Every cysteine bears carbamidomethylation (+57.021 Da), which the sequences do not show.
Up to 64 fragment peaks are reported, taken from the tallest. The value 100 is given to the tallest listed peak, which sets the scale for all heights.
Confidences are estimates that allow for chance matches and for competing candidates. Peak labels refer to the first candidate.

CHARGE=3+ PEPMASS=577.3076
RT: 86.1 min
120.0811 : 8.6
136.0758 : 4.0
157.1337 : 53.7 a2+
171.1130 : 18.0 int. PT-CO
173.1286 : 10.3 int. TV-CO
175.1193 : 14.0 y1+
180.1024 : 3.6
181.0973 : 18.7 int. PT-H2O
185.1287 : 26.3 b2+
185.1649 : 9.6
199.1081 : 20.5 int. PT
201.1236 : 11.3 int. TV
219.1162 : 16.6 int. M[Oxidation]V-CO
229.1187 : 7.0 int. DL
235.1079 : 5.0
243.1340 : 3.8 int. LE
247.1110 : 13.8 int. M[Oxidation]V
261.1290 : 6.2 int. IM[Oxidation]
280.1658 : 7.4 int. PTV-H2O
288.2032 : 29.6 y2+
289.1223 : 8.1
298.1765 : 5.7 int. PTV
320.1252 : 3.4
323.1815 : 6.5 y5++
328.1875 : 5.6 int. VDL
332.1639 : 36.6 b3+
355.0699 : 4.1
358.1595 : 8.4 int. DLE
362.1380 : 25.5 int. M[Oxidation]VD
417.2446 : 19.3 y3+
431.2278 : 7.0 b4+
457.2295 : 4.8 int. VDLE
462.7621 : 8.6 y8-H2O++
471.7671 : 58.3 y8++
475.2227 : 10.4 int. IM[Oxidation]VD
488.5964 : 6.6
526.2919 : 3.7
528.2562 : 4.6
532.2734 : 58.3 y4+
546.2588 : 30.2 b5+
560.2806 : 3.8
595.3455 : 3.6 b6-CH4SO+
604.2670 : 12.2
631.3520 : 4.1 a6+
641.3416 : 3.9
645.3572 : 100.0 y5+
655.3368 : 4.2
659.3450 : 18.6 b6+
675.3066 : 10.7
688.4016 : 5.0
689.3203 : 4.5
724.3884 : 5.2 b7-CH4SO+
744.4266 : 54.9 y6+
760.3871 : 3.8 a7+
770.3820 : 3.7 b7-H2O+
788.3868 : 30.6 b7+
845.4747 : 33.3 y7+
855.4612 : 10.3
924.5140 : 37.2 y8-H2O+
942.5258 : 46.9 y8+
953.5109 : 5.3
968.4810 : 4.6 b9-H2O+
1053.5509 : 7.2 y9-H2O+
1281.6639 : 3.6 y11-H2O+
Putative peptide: AIM[Oxidation]VDLEPTVIDEIR (0.99)
PTMs: oxidation on M3 | Chemical formula: C75H128N18O26S | Theoretical neutral mass: 1728.8968 Da | Precursor mass error: +2.4 ppm | Share of listed intensity explained: 88% | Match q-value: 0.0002 | Neutral mass: 1728.901 Da | Residues whose order the peaks leave open: A1-I2

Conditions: Organisms in this study: Caenorhabditis briggsae and Pristionchus pacificus. Sample conditions: material: whole animals (gravid adults); genotype: wild type; treatment: IgG control (rabbit IgG); time: adult; extract: immunoprecipitation. The enzyme used for digestion was trypsin. Tandem mass spectra were obtained on Q Exactive Plus by means of HCD fragmentation.